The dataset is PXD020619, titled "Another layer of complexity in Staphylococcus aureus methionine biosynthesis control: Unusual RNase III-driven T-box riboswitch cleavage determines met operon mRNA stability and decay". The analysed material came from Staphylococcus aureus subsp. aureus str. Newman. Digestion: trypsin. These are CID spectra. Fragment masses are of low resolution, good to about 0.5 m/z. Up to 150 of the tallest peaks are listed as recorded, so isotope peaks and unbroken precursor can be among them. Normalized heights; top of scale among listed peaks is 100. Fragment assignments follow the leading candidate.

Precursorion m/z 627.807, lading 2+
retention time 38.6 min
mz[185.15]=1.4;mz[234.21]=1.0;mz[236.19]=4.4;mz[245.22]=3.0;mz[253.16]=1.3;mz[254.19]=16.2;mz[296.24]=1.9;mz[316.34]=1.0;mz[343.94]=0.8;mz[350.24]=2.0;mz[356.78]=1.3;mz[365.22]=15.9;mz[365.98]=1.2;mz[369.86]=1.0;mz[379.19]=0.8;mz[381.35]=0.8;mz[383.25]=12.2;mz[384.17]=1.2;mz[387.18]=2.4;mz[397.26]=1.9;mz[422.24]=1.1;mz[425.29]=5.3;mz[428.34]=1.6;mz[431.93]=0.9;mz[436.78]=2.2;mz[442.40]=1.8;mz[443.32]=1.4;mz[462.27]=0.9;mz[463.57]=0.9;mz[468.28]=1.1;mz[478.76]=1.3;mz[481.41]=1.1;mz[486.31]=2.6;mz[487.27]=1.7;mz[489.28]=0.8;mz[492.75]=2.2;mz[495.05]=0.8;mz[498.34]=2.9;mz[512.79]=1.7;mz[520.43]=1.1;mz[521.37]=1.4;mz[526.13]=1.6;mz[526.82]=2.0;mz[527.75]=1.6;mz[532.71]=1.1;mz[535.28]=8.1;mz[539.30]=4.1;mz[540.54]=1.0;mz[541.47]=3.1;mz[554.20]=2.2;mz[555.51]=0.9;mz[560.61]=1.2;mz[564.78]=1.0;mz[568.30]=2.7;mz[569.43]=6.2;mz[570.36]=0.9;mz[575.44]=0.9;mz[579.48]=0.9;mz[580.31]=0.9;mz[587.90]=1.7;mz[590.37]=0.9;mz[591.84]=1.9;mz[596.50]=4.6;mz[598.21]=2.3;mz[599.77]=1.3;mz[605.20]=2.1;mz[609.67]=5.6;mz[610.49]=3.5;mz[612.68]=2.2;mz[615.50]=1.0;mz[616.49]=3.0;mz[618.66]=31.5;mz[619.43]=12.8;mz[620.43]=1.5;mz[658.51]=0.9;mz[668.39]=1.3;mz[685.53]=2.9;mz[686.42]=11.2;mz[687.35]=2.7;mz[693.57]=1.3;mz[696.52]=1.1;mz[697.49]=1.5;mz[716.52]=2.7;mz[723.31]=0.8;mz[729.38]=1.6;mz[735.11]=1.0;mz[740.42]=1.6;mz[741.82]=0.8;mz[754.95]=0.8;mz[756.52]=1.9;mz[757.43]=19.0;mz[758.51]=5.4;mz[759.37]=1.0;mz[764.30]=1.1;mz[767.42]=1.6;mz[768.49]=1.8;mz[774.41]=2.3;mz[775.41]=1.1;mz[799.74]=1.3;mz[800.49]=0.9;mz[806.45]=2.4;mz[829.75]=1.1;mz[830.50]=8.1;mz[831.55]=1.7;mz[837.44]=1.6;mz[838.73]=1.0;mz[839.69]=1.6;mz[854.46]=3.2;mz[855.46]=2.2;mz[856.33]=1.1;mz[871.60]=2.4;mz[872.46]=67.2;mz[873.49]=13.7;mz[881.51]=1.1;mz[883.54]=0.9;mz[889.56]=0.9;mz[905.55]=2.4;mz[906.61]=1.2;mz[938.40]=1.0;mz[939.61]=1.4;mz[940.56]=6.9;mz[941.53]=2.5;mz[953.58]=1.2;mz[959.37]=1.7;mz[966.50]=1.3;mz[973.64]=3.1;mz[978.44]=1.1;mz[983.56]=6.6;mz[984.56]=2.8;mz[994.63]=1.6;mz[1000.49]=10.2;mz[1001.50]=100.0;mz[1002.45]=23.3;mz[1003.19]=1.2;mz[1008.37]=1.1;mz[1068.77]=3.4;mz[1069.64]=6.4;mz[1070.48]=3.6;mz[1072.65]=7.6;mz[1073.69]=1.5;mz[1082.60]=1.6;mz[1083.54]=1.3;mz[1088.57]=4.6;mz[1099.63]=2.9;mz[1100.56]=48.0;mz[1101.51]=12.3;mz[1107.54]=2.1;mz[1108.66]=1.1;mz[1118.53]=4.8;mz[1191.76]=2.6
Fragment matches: 236.19 y2-H2O; 254.19 y2; 365.22 y3-H2O; 383.25 y3; 384.17 y3 13C; 425.29 b3; 498.34 y4; 539.30 b4; 569.43 y5; 570.36 y5 13C; 618.66 parent-H2O++; 686.42 b5; 687.35 b5 13C; 716.52 y6; 757.43 b6; 758.51 b6 13C; 830.50 y7; 831.55 y7 13C; 854.46 b7-H2O; 872.46 b7; 873.49 b7 13C; 983.56 b8-H2O; 1001.50 b8; 1002.45 b8 13C; 1088.57 y9; 1100.56 b9; 1101.51 b9 13C
Peptide: R[Label:13C(6)15N(4)]EENFADEVK[Label:13C(6)15N(2)] - 0.99
PTMs: a heavy SILAC label on R1 and a heavy SILAC label on K10 | Calculated mass: 1253.6007 Da | Share of listed intensity explained: 64% | Bonds covered: 8 of 9 | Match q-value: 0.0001 | Protein: Elongation factor Ts (tsf, A6QGF7) | Species: Staphylococcus aureus | Neutral mass: 1253.599 Da